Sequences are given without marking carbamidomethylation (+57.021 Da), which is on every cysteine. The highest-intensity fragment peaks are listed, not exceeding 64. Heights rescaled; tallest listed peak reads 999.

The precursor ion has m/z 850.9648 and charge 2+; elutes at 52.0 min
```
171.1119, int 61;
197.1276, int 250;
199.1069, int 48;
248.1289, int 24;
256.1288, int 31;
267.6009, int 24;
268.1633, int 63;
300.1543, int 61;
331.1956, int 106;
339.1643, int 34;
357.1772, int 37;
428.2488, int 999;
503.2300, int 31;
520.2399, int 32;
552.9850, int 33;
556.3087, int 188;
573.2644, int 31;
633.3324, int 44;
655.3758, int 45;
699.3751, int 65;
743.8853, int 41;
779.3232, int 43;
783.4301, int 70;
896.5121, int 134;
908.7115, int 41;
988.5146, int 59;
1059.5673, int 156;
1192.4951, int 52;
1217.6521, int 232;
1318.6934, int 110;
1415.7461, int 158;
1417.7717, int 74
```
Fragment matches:
m/z 331.1956: y3 +PSK
m/z 428.2488: y4 +P
m/z 556.3087: y6 +GA
m/z 655.3758: y7 +V
m/z 783.4301: y8 +Q
m/z 896.5121: y9 +I
m/z 1059.5673: y10 +Y
m/z 1217.6521: y12 +GT
m/z 1318.6934: y13 +T
m/z 1415.7461: y14 +P
m/z 743.8853: y15^2 +A
m/z 699.3751: y14-18^2
m/z 197.1276: b2-18
m/z 268.1633: b3-18
m/z 171.1119: internal PT-28
m/z 199.1069: internal PT
m/z 256.1288: internal PTG
m/z 357.1772: internal PTGT
m/z 520.2399: internal PTGTY
Interpretation: LTAPTGTYIQVGAPPSK - 99%
Modified residues: none | Chemical formula: C77H125N19O24 | Calculated mass: 1699.9145 Da | Precursor error: +0.3 ppm | Bond coverage: 11 of 16 | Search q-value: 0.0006 | Measured neutral mass: 1699.915 Da | Stretches of unproven order: L1-T2, G6-T7, G12-A13, P15-K17

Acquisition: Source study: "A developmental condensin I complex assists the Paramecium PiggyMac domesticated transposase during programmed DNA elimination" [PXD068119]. Source species: Paramecium tetraurelia. Proteins were proteolysed with trypsin. Acquisition instrument: timsTOF Pro 2.